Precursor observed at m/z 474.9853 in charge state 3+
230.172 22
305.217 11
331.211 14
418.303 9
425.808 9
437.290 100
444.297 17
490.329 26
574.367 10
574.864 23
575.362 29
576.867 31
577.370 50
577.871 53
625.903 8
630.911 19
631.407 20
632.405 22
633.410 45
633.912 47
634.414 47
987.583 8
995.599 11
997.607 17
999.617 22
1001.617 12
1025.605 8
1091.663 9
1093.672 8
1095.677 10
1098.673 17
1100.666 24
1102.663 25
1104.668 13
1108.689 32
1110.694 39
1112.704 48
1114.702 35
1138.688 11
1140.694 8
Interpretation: (tmtpro)-LK(tmtpro)EVGRI (0.80); none of these (0.20)
What each peak is: intact tag = 305.217; b1 = 418.303; b2^2+ = 425.808; y4 = 444.297; b3^2+ = 490.329

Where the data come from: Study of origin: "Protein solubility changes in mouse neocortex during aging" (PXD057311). The specimen is from Mus musculus. The sample: run type: fraction series; material: neocortex; fraction: basic pH fraction 20. Digestion enzyme: trypsin. Instrument: Orbitrap Exploris 480, HCD.